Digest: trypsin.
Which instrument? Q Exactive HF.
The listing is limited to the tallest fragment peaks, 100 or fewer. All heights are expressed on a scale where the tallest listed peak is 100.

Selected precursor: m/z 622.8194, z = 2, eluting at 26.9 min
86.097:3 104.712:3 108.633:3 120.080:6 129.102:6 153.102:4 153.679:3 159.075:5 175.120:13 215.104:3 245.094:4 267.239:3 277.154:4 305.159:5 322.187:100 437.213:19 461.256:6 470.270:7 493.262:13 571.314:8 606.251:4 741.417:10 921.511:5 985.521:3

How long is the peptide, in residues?
It has 12 residues.

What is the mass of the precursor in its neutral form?
The value is 1243.624 Da, the product of (m/z − 1.00728) and 2.

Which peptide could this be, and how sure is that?
SATPM[+15.9949]GLTPPTR, 99%

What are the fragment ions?
86.10 immonium L/I | 159.08 b2 | 175.12 y1 | 461.26 y9-CH4SO(2+) | 470.27 y4 | 493.26 y9(2+) | 571.31 y5 | 741.42 y7 | 921.51 y9-CH4SO | 985.52 y9